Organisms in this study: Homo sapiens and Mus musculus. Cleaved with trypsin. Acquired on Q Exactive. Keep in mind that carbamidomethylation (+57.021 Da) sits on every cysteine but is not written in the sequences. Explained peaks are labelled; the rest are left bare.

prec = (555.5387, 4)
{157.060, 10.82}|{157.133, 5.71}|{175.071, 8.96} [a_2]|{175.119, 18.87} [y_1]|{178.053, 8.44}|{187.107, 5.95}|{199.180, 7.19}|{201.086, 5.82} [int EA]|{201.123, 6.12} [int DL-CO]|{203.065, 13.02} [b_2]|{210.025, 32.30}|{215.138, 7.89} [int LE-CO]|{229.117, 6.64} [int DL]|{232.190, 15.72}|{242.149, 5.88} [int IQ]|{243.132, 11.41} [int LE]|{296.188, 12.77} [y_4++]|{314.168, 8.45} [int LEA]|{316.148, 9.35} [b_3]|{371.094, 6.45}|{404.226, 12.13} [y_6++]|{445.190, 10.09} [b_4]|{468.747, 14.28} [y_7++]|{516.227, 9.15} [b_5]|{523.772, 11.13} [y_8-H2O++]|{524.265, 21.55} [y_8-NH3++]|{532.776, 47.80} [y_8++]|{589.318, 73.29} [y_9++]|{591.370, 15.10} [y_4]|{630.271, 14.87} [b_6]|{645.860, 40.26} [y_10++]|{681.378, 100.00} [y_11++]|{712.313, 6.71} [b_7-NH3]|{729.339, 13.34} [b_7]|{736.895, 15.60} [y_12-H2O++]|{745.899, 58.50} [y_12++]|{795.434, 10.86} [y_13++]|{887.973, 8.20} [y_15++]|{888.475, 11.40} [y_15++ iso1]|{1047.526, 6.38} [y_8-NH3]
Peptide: SDLEANVEALIQETDFLRR
ID confidence: confident
PTMs: none; Chemical formula: C95H155N27O34; Theoretical neutral mass: 2218.1230 Da; Mass error: +1.2 ppm; Matched intensity: 87%; Bond coverage: 14 of 18; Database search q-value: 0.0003; Residues whose order the peaks leave open: S1-D2, T14-D15, F16-R18